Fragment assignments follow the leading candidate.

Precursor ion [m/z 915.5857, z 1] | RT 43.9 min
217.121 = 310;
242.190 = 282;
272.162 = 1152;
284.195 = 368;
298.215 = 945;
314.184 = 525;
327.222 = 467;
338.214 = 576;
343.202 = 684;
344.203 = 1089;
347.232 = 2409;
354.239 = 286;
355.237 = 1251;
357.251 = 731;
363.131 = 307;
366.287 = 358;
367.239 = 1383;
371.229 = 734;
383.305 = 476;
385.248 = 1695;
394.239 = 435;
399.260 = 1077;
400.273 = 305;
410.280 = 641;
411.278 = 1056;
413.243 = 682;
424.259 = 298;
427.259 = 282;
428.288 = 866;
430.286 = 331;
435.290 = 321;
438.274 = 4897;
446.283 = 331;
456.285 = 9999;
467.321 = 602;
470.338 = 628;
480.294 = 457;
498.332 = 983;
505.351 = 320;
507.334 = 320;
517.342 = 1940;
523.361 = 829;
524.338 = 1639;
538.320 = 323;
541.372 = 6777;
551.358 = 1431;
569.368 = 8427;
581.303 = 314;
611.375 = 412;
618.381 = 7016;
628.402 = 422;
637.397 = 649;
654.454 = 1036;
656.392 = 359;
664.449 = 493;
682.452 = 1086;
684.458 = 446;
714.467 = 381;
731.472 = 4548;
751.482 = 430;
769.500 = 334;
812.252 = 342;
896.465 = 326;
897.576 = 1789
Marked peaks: {"y3+": 347.23, "y5+": 517.34, "y6+": 618.38, "y7+": 731.47, "b3+": 298.22, "b4+": 399.26, "b5+": 456.29, "b6+": 569.37, "b7+": 682.45, "b8+": 769.50, "b5-H2O+": 438.27, "b6-H2O+": 551.36, "b7-H2O+": 664.45, "b8-H2O+": 751.48, "a5+": 428.29, "a6+": 541.37, "a7+": 654.45, "precursor-H2O+": 897.58, "int. LTG": 272.16, "int. GII": 284.20, "int. GIIS": 371.23, "int. LLTG": 385.25}
Sequence: ALLTGIISK 0.99
PTMs: none
Elemental formula: C42H78N10O12
Calculated monoisotopic mass: 914.5801 Da
Explained intensity: 72%
Cleavages seen: 7 of 8
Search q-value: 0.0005
From protein: Nuclear pore complex protein Nup205 (NUP205, Q92621)
Species: Homo sapiens
Precursor neutral mass: 914.578 Da

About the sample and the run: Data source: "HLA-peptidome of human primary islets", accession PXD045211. The biological material was derived from Homo sapiens. Recorded for this sample: material: pancreatic islets; clinical group: non-diabetic donor; treatment: none (untreated); extract: HLA class I-bound peptides (W6/32 immunoprecipitation). Undigested sample; no protease applied. Analysis was carried out on timsTOF SCP.